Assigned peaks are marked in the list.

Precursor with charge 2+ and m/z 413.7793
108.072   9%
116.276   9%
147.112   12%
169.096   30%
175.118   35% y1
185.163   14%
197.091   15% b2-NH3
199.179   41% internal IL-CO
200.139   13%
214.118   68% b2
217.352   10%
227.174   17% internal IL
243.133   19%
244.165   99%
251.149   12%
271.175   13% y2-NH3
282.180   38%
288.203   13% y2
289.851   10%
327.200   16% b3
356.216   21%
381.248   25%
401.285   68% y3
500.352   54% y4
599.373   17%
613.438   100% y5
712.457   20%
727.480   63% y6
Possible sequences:
  VNLVILR (99%)
Precursor mass error: +0.5 ppm; Share of listed intensity explained: 58%; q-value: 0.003; Source protein: Uncharacterized protein LOC116303960 (LOC116303960, A0A6P8IT64); Protein positions: 1333-1339; Residues the ladder does not order: none

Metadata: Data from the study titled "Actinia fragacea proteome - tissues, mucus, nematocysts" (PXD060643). Species of origin: Actinia fragacea. Digestion enzyme: trypsin. Spectra from Q Exactive HF.